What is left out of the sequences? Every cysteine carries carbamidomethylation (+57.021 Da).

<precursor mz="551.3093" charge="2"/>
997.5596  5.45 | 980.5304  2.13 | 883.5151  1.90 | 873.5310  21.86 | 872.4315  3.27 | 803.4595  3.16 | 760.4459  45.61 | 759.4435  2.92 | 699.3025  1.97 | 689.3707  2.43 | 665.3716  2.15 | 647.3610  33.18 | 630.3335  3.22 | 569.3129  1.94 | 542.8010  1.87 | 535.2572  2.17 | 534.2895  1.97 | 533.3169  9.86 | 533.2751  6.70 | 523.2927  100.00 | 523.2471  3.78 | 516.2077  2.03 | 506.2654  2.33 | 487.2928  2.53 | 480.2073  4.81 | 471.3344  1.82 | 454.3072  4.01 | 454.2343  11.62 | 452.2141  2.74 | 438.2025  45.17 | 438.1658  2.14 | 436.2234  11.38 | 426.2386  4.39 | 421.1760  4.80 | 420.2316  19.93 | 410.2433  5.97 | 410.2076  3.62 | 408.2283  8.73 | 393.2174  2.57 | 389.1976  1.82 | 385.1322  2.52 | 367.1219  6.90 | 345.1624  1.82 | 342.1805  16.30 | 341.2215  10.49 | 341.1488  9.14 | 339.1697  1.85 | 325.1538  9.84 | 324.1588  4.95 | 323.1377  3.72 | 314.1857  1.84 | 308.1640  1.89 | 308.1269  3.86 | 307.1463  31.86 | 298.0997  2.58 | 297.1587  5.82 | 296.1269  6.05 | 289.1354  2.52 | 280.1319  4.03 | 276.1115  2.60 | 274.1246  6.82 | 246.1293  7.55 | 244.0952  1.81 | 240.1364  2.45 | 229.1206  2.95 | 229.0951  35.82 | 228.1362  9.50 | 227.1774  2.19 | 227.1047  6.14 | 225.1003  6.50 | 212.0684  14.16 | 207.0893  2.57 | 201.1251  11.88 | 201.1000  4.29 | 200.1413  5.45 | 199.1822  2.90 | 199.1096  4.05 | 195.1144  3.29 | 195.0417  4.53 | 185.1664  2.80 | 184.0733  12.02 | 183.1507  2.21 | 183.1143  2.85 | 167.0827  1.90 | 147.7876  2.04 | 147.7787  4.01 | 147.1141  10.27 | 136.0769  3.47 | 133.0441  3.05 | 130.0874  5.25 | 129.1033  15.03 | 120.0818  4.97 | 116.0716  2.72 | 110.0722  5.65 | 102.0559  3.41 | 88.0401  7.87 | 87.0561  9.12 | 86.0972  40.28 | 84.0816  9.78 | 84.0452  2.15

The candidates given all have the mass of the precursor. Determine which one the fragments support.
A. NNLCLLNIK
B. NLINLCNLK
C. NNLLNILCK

Which one? C, NNLLNILCK.

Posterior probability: 99%
Annotated peaks: {"y1+": 147.11, "y2+": 307.15, "y3+": 420.23, "y4+": 533.32, "y5+": 647.36, "y6+": 760.45, "y7+": 873.53, "b2+": 229.10, "b3+": 342.18, "b5+": 569.31, "y1-H2O+": 129.10, "y1-NH3+": 130.09, "y2-H2O+": 289.14, "y5-NH3+": 630.33, "b2-NH3+": 212.07, "b3-NH3+": 325.15, "b6-NH3+": 665.37, "a1+": 87.06, "a2+": 201.10, "a3+": 314.19, "parent-NH3++": 542.80, "NLL internal": 341.22, "LLNI internal": 454.31, "imm. K-NH3": 84.08, "imm. L/I": 86.10, "imm. C(cam)": 133.04}